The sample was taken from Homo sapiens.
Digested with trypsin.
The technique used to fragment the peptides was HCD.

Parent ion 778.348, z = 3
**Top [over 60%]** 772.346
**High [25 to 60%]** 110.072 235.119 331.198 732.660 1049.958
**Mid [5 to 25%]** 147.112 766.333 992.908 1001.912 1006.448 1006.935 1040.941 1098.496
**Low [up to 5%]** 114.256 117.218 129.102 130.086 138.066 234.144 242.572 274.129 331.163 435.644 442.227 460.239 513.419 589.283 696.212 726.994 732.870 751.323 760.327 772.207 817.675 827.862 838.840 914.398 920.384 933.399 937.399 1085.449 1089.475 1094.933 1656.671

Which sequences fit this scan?
HPSGSNVSFSRDTEGGEEEPSK
Confidence: firm

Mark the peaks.
110.072 H immonium; 129.102 y1-H2O; 130.086 y1-NH3; 147.112 y1; 234.144 y2; 235.119 b2; 331.198 y3; 442.227 y4-H2O; 460.239 y4; 589.283 y5; 732.660 y21+++; 751.323 b14++; 766.333 b8; 772.346 prec-H2O+++; 827.862 y15++; 937.399 b18++; 992.908 b19-H2O++; 1001.912 b19++; 1006.448 y19++; 1040.941 y20-H2O++; 1049.958 y20++; 1085.449 b21-NH3++; 1089.475 y21-H2O++; 1098.496 y21++